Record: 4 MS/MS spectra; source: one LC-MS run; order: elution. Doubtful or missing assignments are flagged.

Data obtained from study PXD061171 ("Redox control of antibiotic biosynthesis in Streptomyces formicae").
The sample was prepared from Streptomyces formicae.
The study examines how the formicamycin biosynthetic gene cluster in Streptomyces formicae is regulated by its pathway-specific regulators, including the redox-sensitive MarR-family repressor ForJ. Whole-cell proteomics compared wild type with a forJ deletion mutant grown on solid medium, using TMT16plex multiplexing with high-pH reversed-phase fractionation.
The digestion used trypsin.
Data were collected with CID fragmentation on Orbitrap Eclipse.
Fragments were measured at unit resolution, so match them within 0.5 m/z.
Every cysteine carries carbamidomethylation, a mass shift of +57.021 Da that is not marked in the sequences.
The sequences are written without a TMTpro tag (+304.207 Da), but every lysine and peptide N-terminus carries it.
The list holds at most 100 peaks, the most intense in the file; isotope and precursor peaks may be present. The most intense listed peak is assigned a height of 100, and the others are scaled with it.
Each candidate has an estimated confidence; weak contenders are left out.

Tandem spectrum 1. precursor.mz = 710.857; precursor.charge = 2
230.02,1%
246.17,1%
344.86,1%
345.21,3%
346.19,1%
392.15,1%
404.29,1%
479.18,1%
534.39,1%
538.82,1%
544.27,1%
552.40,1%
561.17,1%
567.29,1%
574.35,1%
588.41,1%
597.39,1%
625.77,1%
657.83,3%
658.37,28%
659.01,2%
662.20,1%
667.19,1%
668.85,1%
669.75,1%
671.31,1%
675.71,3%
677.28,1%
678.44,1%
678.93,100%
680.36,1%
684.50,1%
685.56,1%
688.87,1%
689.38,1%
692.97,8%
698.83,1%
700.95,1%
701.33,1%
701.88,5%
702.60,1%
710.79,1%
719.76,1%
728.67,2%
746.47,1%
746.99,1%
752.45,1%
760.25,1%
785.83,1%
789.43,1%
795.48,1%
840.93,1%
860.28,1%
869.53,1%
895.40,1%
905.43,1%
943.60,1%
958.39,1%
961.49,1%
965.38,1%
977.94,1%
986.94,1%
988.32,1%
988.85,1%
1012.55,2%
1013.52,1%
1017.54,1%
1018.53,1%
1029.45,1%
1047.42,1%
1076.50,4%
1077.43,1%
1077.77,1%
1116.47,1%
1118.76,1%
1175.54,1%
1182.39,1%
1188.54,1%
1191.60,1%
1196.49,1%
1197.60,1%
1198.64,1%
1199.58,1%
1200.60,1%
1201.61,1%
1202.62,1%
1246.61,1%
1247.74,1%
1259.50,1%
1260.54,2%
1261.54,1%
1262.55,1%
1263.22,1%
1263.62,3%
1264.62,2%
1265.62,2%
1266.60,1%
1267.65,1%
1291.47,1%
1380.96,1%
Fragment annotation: y3 +VAR at 345.21, b7 at 1076.50, prec-18^2+ at 701.88, b7 isotope at 1077.43
Proposed sequence: SSM(+15.99)YATDVAR
Assignment confidence: toss-up
Precursor neutral mass: 1419.699 Da

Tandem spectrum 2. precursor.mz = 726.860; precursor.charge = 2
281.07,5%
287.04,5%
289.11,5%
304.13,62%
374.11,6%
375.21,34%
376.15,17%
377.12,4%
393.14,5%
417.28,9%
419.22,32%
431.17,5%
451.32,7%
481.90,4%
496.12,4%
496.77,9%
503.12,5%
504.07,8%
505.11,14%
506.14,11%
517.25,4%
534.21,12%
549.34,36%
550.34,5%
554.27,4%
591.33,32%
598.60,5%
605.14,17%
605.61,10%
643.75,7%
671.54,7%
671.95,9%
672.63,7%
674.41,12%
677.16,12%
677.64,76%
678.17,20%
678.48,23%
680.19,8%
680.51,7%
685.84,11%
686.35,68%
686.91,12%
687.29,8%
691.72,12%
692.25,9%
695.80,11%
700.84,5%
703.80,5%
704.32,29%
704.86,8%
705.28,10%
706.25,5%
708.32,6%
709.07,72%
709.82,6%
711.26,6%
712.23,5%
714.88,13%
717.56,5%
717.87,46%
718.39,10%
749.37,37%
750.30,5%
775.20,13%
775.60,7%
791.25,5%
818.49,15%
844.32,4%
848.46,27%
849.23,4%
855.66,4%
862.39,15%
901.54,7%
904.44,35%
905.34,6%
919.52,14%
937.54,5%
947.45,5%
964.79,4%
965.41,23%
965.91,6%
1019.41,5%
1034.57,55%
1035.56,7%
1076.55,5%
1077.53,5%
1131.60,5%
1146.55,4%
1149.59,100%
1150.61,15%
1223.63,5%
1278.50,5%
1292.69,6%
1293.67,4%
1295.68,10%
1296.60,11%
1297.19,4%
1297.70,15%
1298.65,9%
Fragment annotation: y2 +ER at 304.13, y3 +D at 419.22, y4 +D at 534.21, y8 at 904.44, y9 +D at 1019.41, b2 +ED at 549.34, b5 +LGV at 818.49, b6 +T at 919.52, b7 +D at 1034.57, b8 +D at 1149.59, y4-17 at 517.25, b6-18 at 901.54, b8-18 at 1131.60, prec-18^2+ at 717.87, b2 isotope at 550.34, y8 isotope at 905.34, b7 isotope at 1035.56, b8 isotope at 1150.61
Proposed sequence: EDLGVTDDER
Assignment confidence: near certain
Monoisotopic mass: 1451.7065 Da; From protein: 3-methylmercaptopropionyl-CoA ligase (DmdB) (KY5_3951c, A0A291QB85); Taxon: Streptomyces formicae; Precursor neutral mass: 1451.705 Da

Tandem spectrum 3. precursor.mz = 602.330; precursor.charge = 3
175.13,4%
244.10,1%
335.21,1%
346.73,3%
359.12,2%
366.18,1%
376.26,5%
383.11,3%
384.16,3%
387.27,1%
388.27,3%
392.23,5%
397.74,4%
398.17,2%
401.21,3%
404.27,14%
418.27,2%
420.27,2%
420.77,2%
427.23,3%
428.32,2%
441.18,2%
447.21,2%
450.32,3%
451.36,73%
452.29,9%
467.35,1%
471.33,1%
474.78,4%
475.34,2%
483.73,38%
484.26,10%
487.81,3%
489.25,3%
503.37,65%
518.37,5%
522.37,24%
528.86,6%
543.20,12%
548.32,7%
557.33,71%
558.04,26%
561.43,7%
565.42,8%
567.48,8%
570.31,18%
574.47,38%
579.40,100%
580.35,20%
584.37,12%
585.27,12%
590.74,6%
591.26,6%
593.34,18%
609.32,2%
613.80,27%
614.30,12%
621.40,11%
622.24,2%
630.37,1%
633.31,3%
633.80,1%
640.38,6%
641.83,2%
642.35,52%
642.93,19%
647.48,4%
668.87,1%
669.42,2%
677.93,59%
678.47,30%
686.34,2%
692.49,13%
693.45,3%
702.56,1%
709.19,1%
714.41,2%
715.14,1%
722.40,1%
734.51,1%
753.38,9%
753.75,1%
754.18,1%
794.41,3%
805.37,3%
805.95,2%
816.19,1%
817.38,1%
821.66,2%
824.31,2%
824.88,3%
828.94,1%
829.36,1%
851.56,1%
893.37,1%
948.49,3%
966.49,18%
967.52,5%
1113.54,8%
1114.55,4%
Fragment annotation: y1 +K at 451.36, y2 +A at 522.37, y3 +G at 579.40, y4 +L at 692.49, y4^2+ at 346.73, b1 +A at 376.26, b2 +A at 447.21, b3 +A at 518.37, b4 +E at 647.48, b5 +M(+15.99) at 794.41, b7 +GD at 966.49, b7^2+ at 483.73, b8 +F at 1113.54, b8^2+ at 557.33, b9^2+ +L at 613.80, b10^2+ +G at 642.35, b11^2+ +A at 677.93, y3-18 at 561.43, b7-18 at 948.49, b7-18^2+ at 474.78, b8-18^2+ at 548.32, b10-18^2+ at 633.31, y1 isotope at 452.29, y3 isotope at 580.35, y4 isotope at 693.45, b7 isotope at 967.52, b8 isotope at 1114.55
Proposed sequence: AAAEM(+15.99)GDFLGAK
Assignment confidence: near certain
Monoisotopic mass: 1803.9686 Da; Precursor neutral mass: 1803.968 Da

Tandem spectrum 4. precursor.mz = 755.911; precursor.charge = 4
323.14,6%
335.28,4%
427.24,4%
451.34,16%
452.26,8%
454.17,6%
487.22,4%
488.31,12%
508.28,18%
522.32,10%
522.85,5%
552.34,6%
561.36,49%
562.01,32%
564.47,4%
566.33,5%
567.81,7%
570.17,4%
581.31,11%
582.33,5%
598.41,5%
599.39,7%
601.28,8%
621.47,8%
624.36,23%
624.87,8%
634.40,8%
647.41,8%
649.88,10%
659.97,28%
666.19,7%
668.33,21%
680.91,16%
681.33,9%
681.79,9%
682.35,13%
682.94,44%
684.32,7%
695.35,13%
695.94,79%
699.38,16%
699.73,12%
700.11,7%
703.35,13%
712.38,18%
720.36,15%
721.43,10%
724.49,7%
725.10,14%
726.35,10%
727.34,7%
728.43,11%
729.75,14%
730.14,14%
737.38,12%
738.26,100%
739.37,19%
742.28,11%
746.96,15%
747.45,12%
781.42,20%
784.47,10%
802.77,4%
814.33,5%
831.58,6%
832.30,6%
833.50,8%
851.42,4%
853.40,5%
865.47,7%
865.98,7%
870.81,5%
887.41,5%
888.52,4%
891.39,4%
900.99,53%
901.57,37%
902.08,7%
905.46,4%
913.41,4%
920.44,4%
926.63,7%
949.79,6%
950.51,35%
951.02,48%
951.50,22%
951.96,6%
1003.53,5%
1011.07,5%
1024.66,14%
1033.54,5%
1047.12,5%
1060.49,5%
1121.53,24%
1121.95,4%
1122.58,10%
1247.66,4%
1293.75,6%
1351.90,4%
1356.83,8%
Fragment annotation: y4 at 581.31, y5 +S at 668.33, y6 +L at 781.42, y9 +GSV at 1024.66, y10 +P at 1121.53, y10^2+ at 561.36, b4 at 703.35, b9 at 1247.66, b13^2+ at 865.47, b14^2+ +A at 900.99, b15^2+ +V at 951.02, y4 isotope at 582.33
Proposed sequence: IAVDEACAILLQQAVPGSVLSCVFR
Assignment confidence: very likely
Monoisotopic mass: 3019.6159 Da; Precursor neutral mass: 3019.615 Da